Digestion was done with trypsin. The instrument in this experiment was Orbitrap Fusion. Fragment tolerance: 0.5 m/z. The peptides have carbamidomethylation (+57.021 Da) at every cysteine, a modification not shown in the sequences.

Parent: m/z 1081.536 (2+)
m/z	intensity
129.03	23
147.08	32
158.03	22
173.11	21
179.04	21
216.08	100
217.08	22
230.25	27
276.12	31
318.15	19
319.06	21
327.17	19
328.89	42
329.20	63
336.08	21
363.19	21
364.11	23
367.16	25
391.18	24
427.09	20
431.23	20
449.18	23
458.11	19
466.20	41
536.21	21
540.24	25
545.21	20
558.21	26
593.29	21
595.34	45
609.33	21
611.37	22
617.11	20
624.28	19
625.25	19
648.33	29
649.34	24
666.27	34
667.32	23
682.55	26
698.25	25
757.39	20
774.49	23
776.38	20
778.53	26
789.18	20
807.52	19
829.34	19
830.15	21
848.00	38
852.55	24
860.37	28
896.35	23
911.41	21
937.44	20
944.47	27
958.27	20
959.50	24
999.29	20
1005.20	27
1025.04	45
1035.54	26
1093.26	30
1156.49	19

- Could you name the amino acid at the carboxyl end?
  Lysine [K].

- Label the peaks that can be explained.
  129.03 y1-H2O | 147.08 y1 | 216.08 b2 | 319.06 y3 | 329.20 b3 | 449.18 y4-NH3 | 466.20 y4 | 595.34 y5 | 648.33 y6-H2O | 666.27 y6 | 829.34 y7

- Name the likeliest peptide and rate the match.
  TNIVKEEENYLYAEFATK, probability 99%

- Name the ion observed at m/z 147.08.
  mz=147.08; ion=y1; description=the last residue (K), charge 1+

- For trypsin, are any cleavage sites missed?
  Missed after K5; count 1.